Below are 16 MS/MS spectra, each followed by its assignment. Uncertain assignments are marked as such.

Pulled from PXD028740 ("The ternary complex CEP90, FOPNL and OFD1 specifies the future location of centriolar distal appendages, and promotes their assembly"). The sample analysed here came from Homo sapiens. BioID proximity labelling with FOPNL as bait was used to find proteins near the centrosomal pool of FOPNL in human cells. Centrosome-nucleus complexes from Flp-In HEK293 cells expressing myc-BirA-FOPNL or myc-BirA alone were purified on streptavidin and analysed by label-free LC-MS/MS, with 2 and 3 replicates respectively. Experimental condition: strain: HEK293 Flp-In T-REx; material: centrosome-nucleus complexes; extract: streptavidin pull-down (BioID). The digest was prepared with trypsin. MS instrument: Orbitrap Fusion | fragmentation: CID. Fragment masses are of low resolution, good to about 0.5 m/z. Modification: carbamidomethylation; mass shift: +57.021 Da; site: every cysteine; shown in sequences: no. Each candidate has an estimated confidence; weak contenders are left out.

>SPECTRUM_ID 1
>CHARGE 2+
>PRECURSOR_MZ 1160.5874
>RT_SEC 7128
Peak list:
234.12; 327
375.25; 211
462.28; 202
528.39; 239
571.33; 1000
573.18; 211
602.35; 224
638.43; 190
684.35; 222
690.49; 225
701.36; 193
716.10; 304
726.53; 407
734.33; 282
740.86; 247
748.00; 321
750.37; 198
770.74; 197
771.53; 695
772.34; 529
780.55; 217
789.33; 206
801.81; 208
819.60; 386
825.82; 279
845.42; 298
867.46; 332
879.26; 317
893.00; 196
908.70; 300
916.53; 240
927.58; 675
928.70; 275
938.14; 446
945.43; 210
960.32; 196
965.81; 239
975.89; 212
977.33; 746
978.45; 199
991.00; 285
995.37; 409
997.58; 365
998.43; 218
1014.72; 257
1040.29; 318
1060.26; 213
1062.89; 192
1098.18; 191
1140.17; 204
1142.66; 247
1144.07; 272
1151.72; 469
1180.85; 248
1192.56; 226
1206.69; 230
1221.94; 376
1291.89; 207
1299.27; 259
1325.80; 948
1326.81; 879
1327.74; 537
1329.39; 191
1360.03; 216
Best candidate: NFLSTSETDPSTLGVSLPIGER [0.90]
Peaks accounted for: a2 (234.12); b3 (375.25); b4 (462.28); y5 (571.33); y6 (684.35); y7 (771.53); y9 (927.58); y9 M+1 (928.70); b9 (995.37); precursor-H2O++ (1151.72); y13 (1325.80); y13 M+1 (1326.81)

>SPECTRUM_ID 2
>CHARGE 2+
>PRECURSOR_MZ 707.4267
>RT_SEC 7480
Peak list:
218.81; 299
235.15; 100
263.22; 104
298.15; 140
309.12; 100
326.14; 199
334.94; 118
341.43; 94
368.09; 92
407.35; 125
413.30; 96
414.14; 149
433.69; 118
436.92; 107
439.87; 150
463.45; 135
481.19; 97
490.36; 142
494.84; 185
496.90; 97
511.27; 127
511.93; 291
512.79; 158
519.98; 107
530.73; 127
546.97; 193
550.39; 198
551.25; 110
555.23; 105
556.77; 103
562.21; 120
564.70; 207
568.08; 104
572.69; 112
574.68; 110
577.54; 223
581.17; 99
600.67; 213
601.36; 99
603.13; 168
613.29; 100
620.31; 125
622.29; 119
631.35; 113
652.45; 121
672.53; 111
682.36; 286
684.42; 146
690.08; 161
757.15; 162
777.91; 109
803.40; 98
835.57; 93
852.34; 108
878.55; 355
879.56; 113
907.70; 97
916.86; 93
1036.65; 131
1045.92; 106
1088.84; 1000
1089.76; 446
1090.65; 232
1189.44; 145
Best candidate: DPIPLPVPSLLPR [0.90]
Peaks accounted for: a3 (298.15); b3 (326.14); y8++ (439.87); y11++ (601.36); y6 (682.36); y8 (878.55); y8 M+1 (879.56); y10 (1088.84); y10 M+1 (1089.76)

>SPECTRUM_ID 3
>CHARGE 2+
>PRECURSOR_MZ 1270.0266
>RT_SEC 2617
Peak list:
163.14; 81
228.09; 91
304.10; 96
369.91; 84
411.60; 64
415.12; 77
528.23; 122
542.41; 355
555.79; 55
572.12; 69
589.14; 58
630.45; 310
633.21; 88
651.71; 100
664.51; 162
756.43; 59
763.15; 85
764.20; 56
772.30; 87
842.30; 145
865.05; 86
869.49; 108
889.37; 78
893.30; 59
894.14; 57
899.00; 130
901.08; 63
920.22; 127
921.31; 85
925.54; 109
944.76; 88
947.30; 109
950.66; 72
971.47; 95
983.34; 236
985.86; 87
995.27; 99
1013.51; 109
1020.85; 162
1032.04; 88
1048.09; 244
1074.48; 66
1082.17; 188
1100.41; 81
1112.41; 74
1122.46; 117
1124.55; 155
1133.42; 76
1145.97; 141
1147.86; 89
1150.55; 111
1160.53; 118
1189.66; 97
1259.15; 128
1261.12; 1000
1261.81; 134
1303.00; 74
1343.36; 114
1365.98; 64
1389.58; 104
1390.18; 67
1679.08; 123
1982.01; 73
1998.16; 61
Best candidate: QEDSESSEEESDSEEAAASPAQVK [0.90]
Peaks accounted for: y2-H2O (228.09); y5 (542.41); b5-NH3 (572.12); b5 (589.14); b7 (763.15); y9 (842.30); y17++ (889.37); y10 (971.47); y11 (1100.41); a10 (1122.46); b10-NH3 (1133.42); b10 (1150.55); precursor-H2O++ (1261.12); y14 (1389.58)

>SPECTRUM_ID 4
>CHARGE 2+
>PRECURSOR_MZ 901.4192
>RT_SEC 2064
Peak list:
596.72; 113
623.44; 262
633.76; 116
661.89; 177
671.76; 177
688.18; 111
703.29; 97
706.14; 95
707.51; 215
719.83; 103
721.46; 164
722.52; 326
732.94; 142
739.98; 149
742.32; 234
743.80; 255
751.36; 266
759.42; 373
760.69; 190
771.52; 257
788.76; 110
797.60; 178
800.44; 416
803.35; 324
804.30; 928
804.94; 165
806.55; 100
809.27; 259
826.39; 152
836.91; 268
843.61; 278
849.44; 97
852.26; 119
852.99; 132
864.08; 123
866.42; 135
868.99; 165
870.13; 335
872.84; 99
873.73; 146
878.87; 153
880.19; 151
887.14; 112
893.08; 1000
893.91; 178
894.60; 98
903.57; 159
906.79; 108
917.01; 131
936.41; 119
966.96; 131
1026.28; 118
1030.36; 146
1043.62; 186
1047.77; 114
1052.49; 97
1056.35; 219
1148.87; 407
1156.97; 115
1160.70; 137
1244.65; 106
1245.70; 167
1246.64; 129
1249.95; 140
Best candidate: RQQQEEEDLNLEDR [0.60]
Peaks accounted for: y6 (759.42)

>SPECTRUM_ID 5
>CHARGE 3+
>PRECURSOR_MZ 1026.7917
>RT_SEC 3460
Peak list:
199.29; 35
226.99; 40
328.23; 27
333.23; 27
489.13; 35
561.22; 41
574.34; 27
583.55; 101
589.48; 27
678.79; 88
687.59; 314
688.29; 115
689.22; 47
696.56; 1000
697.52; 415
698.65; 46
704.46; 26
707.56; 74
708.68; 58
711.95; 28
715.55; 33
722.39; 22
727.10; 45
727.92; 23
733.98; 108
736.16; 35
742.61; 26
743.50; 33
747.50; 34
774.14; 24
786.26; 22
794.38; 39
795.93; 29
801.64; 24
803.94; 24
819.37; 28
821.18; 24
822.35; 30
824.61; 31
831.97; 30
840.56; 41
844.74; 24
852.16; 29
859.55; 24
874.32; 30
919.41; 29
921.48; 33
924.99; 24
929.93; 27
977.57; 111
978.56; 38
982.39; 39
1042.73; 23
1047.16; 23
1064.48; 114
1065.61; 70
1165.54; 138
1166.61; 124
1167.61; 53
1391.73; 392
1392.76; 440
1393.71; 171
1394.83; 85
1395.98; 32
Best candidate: QAGAPNNSSCHPVPACQRSPSQRGEDDR [0.90]
Peaks accounted for: b4 (328.23); b8-H2O (722.39); y6 (747.50); y13++ (795.93)

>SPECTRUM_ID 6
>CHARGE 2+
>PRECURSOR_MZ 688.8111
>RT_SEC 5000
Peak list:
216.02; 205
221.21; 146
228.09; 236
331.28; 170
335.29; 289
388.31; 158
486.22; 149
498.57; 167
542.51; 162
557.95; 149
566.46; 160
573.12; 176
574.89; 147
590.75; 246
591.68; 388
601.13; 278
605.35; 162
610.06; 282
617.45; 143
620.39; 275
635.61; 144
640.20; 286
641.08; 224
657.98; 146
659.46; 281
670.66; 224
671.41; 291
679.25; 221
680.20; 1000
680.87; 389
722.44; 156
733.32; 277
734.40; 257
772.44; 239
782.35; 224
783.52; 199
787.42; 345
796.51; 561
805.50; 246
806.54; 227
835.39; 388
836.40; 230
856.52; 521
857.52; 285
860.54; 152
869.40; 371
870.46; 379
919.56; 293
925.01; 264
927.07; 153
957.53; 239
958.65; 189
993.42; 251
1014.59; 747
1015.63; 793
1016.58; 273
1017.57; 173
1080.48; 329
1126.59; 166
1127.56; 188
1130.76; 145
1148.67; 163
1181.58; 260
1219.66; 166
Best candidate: TGSDFSM(+15.99)FEALR [0.90]
Peaks accounted for: b3-H2O (228.09); y9++ (566.46); y10++ (610.06); precursor-H2O++ (680.20); y6 (782.35); y7 (869.40)

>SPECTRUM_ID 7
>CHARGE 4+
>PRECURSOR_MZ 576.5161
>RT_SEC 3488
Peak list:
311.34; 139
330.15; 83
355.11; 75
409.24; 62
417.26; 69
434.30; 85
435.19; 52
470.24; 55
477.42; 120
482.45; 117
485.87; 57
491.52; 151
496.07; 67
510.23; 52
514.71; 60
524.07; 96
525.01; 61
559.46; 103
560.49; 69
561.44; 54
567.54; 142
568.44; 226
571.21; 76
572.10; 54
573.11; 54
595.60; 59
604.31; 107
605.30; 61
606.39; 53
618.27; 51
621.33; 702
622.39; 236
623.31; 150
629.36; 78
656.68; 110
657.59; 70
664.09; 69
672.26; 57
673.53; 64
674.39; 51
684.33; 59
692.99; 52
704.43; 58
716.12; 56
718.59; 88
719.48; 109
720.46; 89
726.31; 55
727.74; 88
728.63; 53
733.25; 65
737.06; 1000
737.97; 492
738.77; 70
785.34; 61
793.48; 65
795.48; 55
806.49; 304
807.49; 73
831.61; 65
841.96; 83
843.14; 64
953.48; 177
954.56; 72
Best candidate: KPTEDM(+15.99)CLTDHQPLPDFSR [0.99]
Peaks accounted for: y5++ (311.34); y3 (409.24); b13+++ or y4 (524.07); b5 (571.21); b10++ or y5-NH3 (604.31); y5 (621.33); y5 M+1 (622.39); y11++ (656.68); b12-H2O++ (727.74); b12++ (737.06); y13++ (793.48); y7 (831.61); b14++ (841.96)

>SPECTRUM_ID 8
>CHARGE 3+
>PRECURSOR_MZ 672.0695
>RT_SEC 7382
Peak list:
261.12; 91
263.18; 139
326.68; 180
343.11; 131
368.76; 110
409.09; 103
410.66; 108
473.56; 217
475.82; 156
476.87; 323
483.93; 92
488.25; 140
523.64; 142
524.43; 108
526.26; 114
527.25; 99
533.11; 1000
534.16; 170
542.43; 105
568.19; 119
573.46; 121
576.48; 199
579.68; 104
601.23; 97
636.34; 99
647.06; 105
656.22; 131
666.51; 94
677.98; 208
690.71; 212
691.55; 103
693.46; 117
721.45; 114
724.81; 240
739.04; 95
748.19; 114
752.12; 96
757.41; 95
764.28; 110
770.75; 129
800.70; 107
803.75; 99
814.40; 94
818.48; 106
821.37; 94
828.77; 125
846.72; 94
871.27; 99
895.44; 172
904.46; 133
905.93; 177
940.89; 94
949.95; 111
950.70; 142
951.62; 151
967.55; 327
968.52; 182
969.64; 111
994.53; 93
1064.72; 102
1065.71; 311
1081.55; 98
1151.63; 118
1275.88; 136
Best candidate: IERLVEVKPSLVIDYLK [0.85]
Peaks accounted for: b9++ (533.11); b10++ (576.48); b13++ (739.04); y13++ (752.12); y8 (950.70); b8 (967.55); b8 M+1 (968.52); b9 (1064.72); b10 (1151.63)

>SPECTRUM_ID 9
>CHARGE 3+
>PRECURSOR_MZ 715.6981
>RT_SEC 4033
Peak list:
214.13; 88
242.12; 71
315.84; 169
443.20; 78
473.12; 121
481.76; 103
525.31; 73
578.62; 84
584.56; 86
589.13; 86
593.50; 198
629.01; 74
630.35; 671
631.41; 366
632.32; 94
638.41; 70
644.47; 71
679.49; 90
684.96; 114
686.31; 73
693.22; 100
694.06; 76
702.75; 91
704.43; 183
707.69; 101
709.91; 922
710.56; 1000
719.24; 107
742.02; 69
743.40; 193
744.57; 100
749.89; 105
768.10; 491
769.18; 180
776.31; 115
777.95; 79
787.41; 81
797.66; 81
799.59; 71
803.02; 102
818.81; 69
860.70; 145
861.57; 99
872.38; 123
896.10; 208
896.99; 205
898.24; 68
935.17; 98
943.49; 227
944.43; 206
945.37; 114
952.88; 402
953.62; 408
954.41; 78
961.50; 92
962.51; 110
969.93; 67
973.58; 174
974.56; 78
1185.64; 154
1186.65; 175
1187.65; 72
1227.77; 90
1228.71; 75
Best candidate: QLLADKYQPDTELPETQR [0.99]
Peaks accounted for: a2 (214.13); b2 (242.12); y5++ (315.84); y10++ (593.50); y5 (630.35); y5 M+1 (631.41); precursor-H2O+++ (709.91); y6 (743.40); y6 M+1 (744.57); y13++ (803.02); y14++ (860.70); y7 (872.38); y15++ (896.10); b8-NH3 or y16-H2O++ (943.49); y16++ (952.88); y8 (973.58); y8 M+1 (974.56); y10 (1185.64)

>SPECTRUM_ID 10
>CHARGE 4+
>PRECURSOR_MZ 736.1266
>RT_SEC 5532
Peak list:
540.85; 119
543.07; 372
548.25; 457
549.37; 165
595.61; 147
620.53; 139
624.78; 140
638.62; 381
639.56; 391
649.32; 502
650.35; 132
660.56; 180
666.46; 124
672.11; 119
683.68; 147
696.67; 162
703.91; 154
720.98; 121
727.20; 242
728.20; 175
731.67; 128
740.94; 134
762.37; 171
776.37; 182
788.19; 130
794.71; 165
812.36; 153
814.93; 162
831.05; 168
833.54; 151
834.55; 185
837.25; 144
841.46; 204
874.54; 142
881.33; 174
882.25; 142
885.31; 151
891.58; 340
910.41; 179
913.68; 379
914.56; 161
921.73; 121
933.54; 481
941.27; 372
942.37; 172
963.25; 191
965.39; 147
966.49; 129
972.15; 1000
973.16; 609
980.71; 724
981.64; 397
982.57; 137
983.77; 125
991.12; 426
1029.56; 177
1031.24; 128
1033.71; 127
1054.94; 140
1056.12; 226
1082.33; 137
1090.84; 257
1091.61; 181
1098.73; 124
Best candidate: VVSEQPQVGTLEERNDVVEALTGSAASR [0.90]
Peaks accounted for: b5 (543.07); y6 (548.25); y6 M+1 (549.37); y7 (649.32); y7 M+1 (650.35); y8 (762.37); y9 (833.54); b16++ (891.58); b17++ (941.27); b19++ (1054.94); b20++ (1090.84)

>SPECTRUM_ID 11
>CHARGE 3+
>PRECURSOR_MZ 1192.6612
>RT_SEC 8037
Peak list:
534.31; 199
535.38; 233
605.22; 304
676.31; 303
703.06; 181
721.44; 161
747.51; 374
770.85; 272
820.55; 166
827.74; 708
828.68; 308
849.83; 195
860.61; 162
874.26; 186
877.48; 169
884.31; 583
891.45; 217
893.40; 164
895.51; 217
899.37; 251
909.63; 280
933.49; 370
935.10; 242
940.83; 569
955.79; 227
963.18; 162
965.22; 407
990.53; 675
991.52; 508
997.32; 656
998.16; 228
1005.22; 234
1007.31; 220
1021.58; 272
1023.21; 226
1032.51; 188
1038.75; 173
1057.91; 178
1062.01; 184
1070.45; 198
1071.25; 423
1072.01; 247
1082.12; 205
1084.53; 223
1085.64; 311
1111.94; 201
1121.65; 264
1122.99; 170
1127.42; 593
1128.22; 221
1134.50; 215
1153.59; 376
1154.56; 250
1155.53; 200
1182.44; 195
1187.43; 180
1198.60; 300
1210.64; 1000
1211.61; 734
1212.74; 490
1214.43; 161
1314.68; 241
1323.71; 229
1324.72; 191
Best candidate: RYPGWVILVGTGALGLLLLFLLGYGWAAACAGAR [0.90]
Peaks accounted for: y5 (534.31); y6 (605.22); y7 (676.31); y8 (747.51); b16++ (827.74); b17++ (884.31); y9 (933.49); b18++ (940.83); y10 (990.53); y10 M+1 (991.52); b19++ (997.32); b21++ (1127.42); y11 (1153.59); y11 M+1 (1154.56); y12 (1210.64); y12 M+1 (1211.61); y13 (1323.71); y13 M+1 (1324.72)

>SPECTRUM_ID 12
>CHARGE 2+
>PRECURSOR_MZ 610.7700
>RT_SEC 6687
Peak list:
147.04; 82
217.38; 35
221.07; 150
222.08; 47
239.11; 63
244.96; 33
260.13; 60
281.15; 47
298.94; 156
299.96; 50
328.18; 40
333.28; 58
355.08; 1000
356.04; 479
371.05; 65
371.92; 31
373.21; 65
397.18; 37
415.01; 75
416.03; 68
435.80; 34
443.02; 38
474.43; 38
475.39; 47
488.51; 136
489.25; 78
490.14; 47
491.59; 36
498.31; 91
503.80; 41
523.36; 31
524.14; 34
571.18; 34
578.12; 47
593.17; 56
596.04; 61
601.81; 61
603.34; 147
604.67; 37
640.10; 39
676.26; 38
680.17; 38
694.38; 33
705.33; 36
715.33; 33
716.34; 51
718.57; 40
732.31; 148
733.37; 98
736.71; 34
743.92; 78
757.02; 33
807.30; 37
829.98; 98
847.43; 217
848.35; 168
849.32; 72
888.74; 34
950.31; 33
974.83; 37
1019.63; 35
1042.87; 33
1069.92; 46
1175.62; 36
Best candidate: (-17.03)-QDFDEDDILK [0.99]
Peaks accounted for: y1 (147.04); y2 (260.13); y3-H2O (355.08); y3 (373.21); y4 (488.51); b4 (489.25); y5 (603.34); b6-NH3 (716.34); y6 (732.31); y7 (847.43)

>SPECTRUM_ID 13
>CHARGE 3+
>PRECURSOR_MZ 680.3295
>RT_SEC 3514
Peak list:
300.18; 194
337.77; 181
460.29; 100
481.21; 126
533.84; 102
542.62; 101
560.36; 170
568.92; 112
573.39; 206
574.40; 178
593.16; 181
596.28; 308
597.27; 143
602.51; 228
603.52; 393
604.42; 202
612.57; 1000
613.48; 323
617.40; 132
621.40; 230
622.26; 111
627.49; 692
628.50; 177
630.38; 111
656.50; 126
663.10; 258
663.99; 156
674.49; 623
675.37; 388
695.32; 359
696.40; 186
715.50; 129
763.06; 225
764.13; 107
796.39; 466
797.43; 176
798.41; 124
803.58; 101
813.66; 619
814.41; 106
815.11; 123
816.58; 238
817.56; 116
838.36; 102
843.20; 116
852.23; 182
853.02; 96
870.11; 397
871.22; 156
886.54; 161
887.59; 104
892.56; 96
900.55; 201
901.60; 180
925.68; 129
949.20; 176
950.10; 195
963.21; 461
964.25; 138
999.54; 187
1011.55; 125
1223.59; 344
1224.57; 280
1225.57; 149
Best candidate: AAPPPPALTPDSQTVDSSCK [0.99]
Peaks accounted for: y4 (481.21); y5 (596.28); y5 M+1 (597.27); b7 (602.51); y11++ (612.57); y12++ (663.10); precursor-H2O+++ (674.49); y6 (695.32); y6 M+1 (696.40); b8 (715.50); y7 (796.39); y7 M+1 (797.43); y15++ (803.58); b17-H2O++ (814.41); b9 (816.58); b9 M+1 (817.56); y16++ (852.23); y17++ (900.55); y18++ (949.20); y9 (1011.55); y11 (1223.59); y11 M+1 (1224.57)

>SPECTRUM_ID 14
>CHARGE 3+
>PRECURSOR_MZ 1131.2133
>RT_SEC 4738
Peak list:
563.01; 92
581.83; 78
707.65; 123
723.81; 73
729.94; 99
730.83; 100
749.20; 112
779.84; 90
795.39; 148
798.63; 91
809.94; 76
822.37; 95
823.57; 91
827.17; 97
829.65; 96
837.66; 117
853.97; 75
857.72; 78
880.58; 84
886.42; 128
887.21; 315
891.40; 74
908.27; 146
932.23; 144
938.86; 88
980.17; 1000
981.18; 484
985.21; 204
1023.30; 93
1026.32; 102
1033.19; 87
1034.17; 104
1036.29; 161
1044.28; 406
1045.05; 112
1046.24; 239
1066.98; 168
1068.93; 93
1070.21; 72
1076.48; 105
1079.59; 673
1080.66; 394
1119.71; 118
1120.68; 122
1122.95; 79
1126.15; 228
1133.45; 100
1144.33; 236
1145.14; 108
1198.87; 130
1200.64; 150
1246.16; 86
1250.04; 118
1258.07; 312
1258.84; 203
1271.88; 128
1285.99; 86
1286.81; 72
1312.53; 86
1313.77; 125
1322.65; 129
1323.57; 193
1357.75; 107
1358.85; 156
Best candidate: SASSESEAENLEAQPQSTVRPEEIPPIPENR [0.90]
Peaks accounted for: y12++ (723.81); b8 (749.20); y7 (822.37); y17++ (980.17); y18++ (1044.28); y19++ (1079.59); y20++ (1144.33); y21++ (1200.64); y22++ (1258.07); b24++ (1285.99); y23++ (1322.65); y24++ (1357.75)

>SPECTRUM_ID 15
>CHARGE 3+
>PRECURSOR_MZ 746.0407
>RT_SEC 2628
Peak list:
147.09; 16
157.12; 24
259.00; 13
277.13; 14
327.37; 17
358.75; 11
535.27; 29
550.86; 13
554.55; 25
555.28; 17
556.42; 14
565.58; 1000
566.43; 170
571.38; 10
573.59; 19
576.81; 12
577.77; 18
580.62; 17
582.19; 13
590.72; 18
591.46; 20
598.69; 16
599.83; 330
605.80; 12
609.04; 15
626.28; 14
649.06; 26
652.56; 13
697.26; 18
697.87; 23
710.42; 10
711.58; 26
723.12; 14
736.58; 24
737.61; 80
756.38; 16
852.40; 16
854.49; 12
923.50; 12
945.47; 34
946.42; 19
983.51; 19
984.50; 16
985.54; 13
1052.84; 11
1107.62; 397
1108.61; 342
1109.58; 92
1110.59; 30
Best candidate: QKQKEGGTYSPQDAEIIDTK [0.60]
Peaks accounted for: b10++ (554.55); y10++ (565.58); y11-H2O++ (599.83); b10 (1107.62); b10 M+1 (1108.61)

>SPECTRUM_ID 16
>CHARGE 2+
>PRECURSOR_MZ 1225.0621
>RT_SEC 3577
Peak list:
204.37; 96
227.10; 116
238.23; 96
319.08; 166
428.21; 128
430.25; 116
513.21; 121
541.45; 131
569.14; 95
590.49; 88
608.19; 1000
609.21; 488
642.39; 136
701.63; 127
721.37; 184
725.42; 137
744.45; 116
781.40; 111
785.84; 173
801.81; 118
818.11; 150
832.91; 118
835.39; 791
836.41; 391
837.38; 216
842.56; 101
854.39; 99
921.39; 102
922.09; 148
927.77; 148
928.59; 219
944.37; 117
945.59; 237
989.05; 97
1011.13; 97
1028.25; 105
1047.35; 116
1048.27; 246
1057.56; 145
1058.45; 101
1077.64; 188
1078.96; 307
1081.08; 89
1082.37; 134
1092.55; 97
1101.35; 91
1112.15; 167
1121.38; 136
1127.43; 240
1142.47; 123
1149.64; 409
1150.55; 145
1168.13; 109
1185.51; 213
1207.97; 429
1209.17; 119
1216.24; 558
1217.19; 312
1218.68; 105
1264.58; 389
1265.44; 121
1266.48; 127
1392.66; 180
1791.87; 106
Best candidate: ILEGQTTGQEQDTNVNICEDGK [0.99]
Peaks accounted for: y2 (204.37); b2 (227.10); y3 (319.08); y4-H2O (430.25); a5 (513.21); b5 (541.45); y5 (608.19); y5 M+1 (609.21); b6 (642.39); y6 (721.37); b7-H2O (725.42); y7 (835.39); y7 M+1 (836.41); b9 (928.59); b10 (1057.56); b10 M+1 (1058.45); y20++ (1112.15); y10 (1149.64); y10 M+1 (1150.55); b11 (1185.51); precursor-H2O++ (1216.24); y11 (1264.58); y11 M+1 (1265.44); y12 (1392.66)